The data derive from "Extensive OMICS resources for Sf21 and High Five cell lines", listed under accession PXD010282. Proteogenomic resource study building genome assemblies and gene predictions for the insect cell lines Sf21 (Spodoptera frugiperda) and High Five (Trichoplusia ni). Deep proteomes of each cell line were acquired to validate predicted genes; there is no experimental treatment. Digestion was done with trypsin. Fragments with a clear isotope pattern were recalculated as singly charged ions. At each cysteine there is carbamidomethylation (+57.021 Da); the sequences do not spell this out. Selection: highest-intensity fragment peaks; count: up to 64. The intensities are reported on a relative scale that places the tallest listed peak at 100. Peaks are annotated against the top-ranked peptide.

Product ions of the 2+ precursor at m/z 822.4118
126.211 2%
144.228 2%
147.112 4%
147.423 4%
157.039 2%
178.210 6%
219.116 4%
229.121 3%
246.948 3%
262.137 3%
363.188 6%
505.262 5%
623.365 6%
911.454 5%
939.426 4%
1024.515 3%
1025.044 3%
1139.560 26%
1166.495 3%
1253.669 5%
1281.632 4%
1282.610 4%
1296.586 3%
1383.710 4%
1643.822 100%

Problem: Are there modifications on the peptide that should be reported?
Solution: Modifications to report: none.

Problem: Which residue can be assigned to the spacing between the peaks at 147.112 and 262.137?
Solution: A difference of 115.025 is observed; it matches aspartate (D), residue mass 115.027.

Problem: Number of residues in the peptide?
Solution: 15 amino acid residues.

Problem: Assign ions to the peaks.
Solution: 147.112 -> y1 +K, 262.137 -> y2 +D, 363.188 -> y3 +T, 505.262 -> y5 +AA, 623.365 -> b6, 911.454 -> b8 +CQ, 1139.560 -> b10 +ID, 1281.632 -> b12 +AA, 1643.822 -> p

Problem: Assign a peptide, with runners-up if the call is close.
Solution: ARPNAICQIDAATDK (confidence 99%)

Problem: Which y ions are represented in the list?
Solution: y1, y2, y3 and y5.

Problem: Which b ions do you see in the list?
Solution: b6, b8, b10 and b12.